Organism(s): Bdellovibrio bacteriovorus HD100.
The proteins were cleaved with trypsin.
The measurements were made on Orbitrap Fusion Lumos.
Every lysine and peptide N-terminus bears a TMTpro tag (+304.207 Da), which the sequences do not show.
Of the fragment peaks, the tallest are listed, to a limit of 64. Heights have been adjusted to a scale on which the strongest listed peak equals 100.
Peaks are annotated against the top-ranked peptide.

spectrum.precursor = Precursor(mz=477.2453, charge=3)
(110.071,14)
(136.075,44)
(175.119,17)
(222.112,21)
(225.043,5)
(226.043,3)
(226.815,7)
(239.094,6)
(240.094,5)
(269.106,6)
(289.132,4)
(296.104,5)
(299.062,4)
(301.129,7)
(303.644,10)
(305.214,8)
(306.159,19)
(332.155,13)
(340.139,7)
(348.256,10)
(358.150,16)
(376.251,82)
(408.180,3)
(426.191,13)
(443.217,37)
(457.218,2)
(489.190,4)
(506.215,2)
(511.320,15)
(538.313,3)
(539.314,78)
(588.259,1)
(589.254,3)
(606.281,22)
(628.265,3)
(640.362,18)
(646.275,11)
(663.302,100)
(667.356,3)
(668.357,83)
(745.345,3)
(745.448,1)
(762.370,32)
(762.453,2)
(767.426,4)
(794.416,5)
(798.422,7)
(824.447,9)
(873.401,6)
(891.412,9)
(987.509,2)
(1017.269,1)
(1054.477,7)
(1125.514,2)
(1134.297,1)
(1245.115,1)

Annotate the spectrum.
175.119  y1
306.159  y2
443.217  y3
222.112  y3 2+
606.281  y4
303.644  y4 2+
663.302  y5
332.155  y5 2+
762.370  y6
891.412  y7
1054.477  y8
376.251  b1
539.314  b2
668.357  b3
767.426  b4
824.447  b5
987.509  b6
289.132  y2-NH3
426.191  y3-NH3
589.254  y4-NH3
646.275  y5-NH3
745.345  y6-NH3
873.401  y7-H2O
348.256  a1
511.320  a2
640.362  a3
269.106  int HM
301.129  int YH
358.150  int GYH
457.218  int VGYH
489.190  int GYHM
110.071  H immonium
136.075  Y immonium
305.214  whole tag

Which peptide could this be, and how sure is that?
AYEVGYHMR
ID confidence: 0.99
Could also be: -